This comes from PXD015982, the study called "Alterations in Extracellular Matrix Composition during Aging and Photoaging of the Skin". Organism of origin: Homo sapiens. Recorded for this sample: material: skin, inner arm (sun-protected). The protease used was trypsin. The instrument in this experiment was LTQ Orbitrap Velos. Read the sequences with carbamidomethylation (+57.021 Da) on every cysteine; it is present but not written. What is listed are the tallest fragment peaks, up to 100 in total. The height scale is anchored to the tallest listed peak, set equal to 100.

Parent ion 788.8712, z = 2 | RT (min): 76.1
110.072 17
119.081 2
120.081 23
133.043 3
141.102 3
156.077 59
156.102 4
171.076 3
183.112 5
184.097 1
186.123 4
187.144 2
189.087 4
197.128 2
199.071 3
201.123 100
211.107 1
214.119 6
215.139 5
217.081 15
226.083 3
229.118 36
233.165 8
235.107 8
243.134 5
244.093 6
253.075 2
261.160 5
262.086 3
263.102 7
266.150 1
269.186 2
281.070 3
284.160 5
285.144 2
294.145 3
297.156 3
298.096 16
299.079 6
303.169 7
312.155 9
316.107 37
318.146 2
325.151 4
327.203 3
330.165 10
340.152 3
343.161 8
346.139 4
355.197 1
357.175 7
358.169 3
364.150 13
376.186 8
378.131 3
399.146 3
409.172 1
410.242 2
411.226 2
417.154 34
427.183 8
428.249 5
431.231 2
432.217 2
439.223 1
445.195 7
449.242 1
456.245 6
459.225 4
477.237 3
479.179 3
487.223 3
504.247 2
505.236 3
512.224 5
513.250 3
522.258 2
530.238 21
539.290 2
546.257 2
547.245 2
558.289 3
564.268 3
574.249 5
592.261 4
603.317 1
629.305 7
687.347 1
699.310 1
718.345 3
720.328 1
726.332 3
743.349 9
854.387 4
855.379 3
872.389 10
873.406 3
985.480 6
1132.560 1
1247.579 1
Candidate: DLTDFLENVLTCH [0.99]
Calculated mass: 1575.7239 Da
Precursor error: +2.5 ppm
Protein: Collagen alpha-3(VI) chain (COL6A3, P12111)
Location: 2573-2585
Species: Homo sapiens
Precursor neutral mass: 1575.728 Da
Identified fragments:
110.072 → imm(H)
120.081 → imm(F)
133.043 → imm(C(cam))
156.077 → y1
186.123 → int. NV-28
187.144 → int. LT-28
189.087 → int. TD-28
197.128 → int. LT-18
199.071 → int. TD-18
201.123 → a2
211.107 → b2-18
214.119 → int. NV
215.139 → int. LT
217.081 → int. TD
226.083 → int. EN-18
229.118 → b2
233.165 → int. FL-28
235.107 → int. DF-28
243.134 → int. LE
244.093 → int. EN
261.160 → int. FL
262.086 → int. TC
263.102 → int. DF
298.096 → y2-18
312.155 → b3-18
316.107 → y2
325.151 → int. ENV-18
327.203 → int. NVL
330.165 → b3
343.161 → int. ENV
346.139 → int. TDF-18
357.175 → int. LEN
364.150 → int. TDF
376.186 → int. DFL
399.146 → y3-18
417.154 → y3
427.183 → b4-18
428.249 → int. NVLT
445.195 → b4
456.245 → int. LENV
477.237 → int. LTDF
504.247 → int. FLEN
512.224 → y4-18
530.238 → y4
564.268 → a5
574.249 → b5-18
592.261 → b5
629.305 → y5
726.332 → y6-17
743.349 → y6
854.387 → y7-18
872.389 → y7
985.480 → y8
1247.579 → y10